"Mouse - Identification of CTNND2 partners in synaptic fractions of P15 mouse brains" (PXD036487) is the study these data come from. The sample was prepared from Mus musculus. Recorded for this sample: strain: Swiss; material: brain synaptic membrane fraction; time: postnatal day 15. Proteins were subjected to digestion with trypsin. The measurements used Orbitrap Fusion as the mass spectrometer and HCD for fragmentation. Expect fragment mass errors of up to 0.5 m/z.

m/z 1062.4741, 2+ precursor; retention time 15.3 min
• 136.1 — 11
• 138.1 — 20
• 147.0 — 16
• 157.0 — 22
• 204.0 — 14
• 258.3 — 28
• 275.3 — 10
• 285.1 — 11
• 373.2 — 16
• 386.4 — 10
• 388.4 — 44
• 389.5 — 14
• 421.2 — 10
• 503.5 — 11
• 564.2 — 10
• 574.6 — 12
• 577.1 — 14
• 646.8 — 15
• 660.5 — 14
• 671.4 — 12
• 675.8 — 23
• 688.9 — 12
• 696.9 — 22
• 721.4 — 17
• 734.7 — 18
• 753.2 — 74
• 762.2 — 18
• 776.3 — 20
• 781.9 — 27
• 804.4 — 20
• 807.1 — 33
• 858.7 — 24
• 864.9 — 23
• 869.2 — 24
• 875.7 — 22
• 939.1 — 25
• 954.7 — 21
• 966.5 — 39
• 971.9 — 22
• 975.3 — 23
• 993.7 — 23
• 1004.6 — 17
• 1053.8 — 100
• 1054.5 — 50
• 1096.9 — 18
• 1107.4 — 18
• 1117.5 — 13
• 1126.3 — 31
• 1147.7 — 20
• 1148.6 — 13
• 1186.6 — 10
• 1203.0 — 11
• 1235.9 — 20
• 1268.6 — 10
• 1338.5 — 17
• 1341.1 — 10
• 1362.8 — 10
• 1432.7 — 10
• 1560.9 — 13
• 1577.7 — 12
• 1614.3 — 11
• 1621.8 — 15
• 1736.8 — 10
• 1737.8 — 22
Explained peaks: 275.3 [y2]; 388.4 [y3]; 503.5 [y4]; 776.3 [y7]; 1147.7 [y10]; 688.9 [y12^2]; 753.2 [y14^2]; 1621.8 [b17]; 1736.8 [b18]; 869.2 [b18^2]; 258.3 [y2-NH3]; 966.5 [y19-H2O^2]; 157.0 [b2-H2O]; 373.2 [b4-H2O]; 1432.7 [b15-NH3]; 147.0 [y1 or a2]; 574.6 [y5 or y10^2]; 1053.8 [precursor-H2O^2]; 389.5 [y3+i]; 1148.6 [y10+i]
First choice: SSSEGGDAGNDTRNTTADLQK 0.99
Modified residues: none
Monoisotopic mass: 2122.9363 Da
Precursor mass error: -1.2 ppm
Explained intensity: 39%
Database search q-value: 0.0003
Measured neutral mass: 2122.934 Da